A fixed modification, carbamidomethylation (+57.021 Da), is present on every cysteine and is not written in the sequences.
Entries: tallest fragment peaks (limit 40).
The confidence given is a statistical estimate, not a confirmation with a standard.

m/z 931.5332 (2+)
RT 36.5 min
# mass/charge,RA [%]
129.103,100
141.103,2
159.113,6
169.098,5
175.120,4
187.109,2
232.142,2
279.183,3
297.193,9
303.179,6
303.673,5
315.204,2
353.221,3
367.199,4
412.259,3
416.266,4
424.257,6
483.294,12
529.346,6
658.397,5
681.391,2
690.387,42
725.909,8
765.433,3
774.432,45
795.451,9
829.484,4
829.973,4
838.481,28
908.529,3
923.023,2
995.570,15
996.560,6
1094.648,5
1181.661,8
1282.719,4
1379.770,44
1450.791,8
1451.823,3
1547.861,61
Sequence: SVKPAPTTVSIHDLIAGR
Match confidence: almost certain, 99%
Molecular formula: C82H140N24O25
Intensity explained: 66%
Backbone bonds with an ion: 11 of 17
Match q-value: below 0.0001
Precursor neutral mass: 1861.052 Da
Order not shown by the fragments: S1-V2, T8-D13
Annotation:
159.11	a2
169.10	b2-H2O
175.12	y1
187.11	b2
232.14	y2
297.19	b3-H2O
303.18	y3
315.20	b3
367.20	int(PAPT)
412.26	b4
416.27	y4
483.29	b5
529.35	y5
681.39	b7
690.39	y13 2+
725.91	y14 2+
765.43	y15-H2O 2+
774.43	y15 2+
829.48	y16-H2O 2+
829.97	y16-NH3 2+
838.48	y16 2+
923.02	precursor-NH3 2+
1181.66	y11
1282.72	y12
1379.77	y13
1450.79	y14
1547.86	y15

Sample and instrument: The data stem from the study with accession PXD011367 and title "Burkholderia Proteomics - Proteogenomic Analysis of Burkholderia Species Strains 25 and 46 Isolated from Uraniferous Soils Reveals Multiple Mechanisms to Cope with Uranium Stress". The biological source of the sample is Burkholderia sp. H5.7(2011). Experimental condition: strain: SRS-46; genome: SAMN08567954; material: cells; treatment: uranyl nitrate; dose: 1000 µM uranium; time: 1 day; medium: 4 M medium with 0.04% yeast extract. The proteins underwent trypsin digestion. Note that the instrument was Q Exactive.